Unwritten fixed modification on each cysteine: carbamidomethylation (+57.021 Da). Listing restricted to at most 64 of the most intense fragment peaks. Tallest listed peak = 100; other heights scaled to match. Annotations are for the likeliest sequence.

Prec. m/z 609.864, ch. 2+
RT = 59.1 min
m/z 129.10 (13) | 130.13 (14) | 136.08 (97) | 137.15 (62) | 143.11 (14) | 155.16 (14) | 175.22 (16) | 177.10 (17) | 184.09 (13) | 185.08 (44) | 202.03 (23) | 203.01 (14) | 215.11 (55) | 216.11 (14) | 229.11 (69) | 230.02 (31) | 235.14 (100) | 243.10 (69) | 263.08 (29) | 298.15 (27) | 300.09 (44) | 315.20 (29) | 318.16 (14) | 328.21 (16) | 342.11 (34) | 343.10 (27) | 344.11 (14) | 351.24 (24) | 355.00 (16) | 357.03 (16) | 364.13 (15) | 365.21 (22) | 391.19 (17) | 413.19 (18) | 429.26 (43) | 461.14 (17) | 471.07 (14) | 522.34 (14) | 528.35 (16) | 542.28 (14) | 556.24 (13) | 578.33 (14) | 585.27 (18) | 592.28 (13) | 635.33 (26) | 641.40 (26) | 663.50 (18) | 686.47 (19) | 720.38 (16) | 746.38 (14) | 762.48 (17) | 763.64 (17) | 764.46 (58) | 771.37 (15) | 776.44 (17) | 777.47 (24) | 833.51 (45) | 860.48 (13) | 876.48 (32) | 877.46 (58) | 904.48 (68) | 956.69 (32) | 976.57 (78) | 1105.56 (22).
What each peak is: y2 (229.11); a2 (235.14); b2 (263.08); b3 (364.13); y3 (365.21); y4 (528.35); b5 (578.33); y5 (641.40); y8 (956.69)
Plausible peptides:
  YVTTLLYK[Label:13C(6)15N(2)]PI (prob. 99%)
Formula: C54[13C]6H95N9[15N]2O15 | Calculated monoisotopic mass: 1217.7151 Da | Bond coverage: 6 of 9 | Order not fixed by the main ion series: Y1-V2, T4-L5, P9-I10

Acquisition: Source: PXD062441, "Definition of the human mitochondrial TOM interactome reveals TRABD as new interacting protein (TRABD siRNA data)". The sample material stems from Homo sapiens. Recorded for this sample: strain: HEK293 Flp-In T-REx; material: whole cell lysate; medium: SILAC DMEM high glucose with 10% dialyzed FBS; time: 72 h after siRNA transfection; silac mix: TRABD siRNA versus non-targeting siRNA. Proteolysis was carried out with trypsin. MS2 spectra: HCD, acquired on Orbitrap Ascend. Fragment m/z values are accurate only to about 0.5.